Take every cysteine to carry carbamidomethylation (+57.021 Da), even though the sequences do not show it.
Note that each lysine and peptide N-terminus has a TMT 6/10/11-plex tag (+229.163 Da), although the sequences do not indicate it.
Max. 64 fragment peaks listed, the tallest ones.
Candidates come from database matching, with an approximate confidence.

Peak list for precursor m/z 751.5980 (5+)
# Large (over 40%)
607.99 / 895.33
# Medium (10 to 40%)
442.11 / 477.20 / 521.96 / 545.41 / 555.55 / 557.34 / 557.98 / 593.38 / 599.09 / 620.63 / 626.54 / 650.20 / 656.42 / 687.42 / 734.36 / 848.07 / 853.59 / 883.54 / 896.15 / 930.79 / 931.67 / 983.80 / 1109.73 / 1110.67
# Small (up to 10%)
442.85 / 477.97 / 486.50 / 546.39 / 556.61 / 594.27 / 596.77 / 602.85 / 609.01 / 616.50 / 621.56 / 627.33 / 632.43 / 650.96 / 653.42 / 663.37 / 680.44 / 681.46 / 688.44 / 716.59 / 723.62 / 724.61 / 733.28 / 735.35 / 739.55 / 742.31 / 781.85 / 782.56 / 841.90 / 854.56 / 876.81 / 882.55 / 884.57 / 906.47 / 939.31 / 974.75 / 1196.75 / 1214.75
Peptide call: QQAAGAGSAAATPATPAATAAPEPVAVSPEPVAAPTATR, probability 90%
Modified residues: only the fixed ones
Molecular formula: C159[13C]4H266N45[15N]O55
Calculated mass: 3752.9536 Da
Mass error: -0.0 ppm
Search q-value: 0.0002
Residues whose order the peaks leave open: Q1-A3, A4-T12, P13-A20, P22-V27, P29-E30, P31-V32, P35-R39
Peak identities:
m/z 895.33: y18^2
m/z 607.99: b12^2
m/z 599.09: y12^2
m/z 555.55: y11^2
m/z 930.79: y19^2
m/z 883.54: y9
m/z 557.34: b3
m/z 1109.73: y11
m/z 545.41: y5
m/z 687.42: y7
m/z 983.80: b21^2
m/z 1110.67: y11 iso1
m/z 974.75: b21-18^2
m/z 884.57: y9 iso1
m/z 616.50: y6
m/z 882.55: b8-18
m/z 546.39: y5 iso1
m/z 688.44: y7 iso1
m/z 1214.75: b12

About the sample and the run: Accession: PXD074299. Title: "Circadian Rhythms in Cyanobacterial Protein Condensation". Sample organism: Synechococcus elongatus PCC 7942 = FACHB-805. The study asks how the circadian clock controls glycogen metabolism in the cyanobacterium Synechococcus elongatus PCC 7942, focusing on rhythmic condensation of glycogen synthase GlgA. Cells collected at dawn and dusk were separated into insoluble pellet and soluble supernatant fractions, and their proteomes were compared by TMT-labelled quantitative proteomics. The digestion used trypsin. Recorded with CID fragmentation (instrument: Orbitrap Fusion Lumos). Low-resolution MS/MS; allow 0.5 m/z on fragment masses.